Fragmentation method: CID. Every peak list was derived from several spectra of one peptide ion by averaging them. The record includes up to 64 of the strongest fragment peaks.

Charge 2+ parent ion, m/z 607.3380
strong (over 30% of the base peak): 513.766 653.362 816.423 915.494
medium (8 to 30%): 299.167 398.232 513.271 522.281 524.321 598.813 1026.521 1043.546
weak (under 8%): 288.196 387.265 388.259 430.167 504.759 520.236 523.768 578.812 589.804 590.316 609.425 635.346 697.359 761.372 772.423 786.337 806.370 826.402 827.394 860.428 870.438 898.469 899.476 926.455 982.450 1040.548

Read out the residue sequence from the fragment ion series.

The precursor m/z of 607.3380 at charge 2+ translates to a neutral mass of 1212.661 Da.

From a start of water plus a proton (19.018), the y ions read from the C-terminal end:
y2 288.196: +269.178 = maybe L/I + R; order not shown
y3 387.265: +99.069 = V
y4 524.321: +137.056 = H
y5 653.362: +129.041 = E
y6 816.423: +163.061 = Y
y7 915.494: +99.071 = V
y8 1043.546: +128.052 = Q
Taking the last y ion from MH+ leaves 170.12 = maybe A + V, or G + L/I; order not shown

b series, N-terminal end first, starting from the mass of a proton (1.007):
b? 299.167: +298.160 = an unread stretch
b? 398.232: +99.065 = V
b? 827.394: +429.162 = an unread stretch
b? 926.455: +99.061 = V
From the final b ion to the full peptide (MH+, water subtracted): 269.20 = maybe L/I + R; order not shown

Putting the steps together: [170.12]QVYEHV[269.178]. This is not a full sequence.

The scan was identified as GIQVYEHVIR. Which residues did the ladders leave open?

170.12: GI, 170.106 by calculation
269.178: IR, 269.185 by calculation
The peptide's calculated mass is 1212.662 Da.

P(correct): 99%
Ion assignments: 288.196: y2 | 299.167: b3 | 387.265: y3 | 398.232: b4 | 430.167: int. YEH | 513.271: y8-H2O++ | 513.766: y8-NH3++ | 520.236: int. QVYE | 522.281: y8++ | 524.321: y4 | 578.812: y9++ | 598.813: p-NH3++ | 635.346: y5-H2O | 653.362: y5 | 816.423: y6 | 827.394: b7 | 898.469: y7-NH3 | 899.476: y7-NH3 M+1 | 915.494: y7 | 926.455: b8 | 1026.521: y8-NH3 | 1043.546: y8